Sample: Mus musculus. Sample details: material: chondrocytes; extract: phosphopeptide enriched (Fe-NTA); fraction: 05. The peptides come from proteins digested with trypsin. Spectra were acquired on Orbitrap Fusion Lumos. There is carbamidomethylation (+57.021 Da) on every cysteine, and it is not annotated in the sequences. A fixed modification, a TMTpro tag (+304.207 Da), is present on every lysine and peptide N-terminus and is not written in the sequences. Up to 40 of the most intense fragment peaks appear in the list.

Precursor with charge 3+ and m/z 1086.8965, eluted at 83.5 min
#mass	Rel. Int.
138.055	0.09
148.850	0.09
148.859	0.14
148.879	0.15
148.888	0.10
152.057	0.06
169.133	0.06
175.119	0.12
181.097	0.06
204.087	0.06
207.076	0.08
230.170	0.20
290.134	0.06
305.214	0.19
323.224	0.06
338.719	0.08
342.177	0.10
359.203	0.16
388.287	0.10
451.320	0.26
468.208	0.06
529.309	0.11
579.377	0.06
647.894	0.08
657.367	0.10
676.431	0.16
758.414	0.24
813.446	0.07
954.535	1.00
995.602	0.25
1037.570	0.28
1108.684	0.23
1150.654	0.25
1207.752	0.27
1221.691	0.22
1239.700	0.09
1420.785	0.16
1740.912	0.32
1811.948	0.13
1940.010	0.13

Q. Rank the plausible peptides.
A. KEELVSSEDDAQALT[+79.9663]PVTQGLPSR [99%]

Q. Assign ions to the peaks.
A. y1 at 175.119, y3 at 359.203, y5 at 529.309, y6 at 657.367, y7 at 758.414, y9 at 954.535, b3 at 995.602, b4 at 1108.684, b5 at 1207.752, b6²⁺ at 647.894, b9²⁺ at 813.446, b10 at 1740.912, b11 at 1811.948, b12 at 1940.010, y3-NH3 at 342.177, y10-H3PO4 at 1037.570, y11-H3PO4 at 1150.654, y12-H3PO4 at 1221.691, y14-H3PO4 at 1420.785, intact tag at 305.214

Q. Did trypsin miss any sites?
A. 1; cleavage was missed after K1.

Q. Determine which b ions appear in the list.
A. b3, b4, b5, b6, b9, b10, b11 and b12.

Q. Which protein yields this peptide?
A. E3 ubiquitin-protein ligase BRE1B (Rnf40, Q3U319), residues 579 to 602.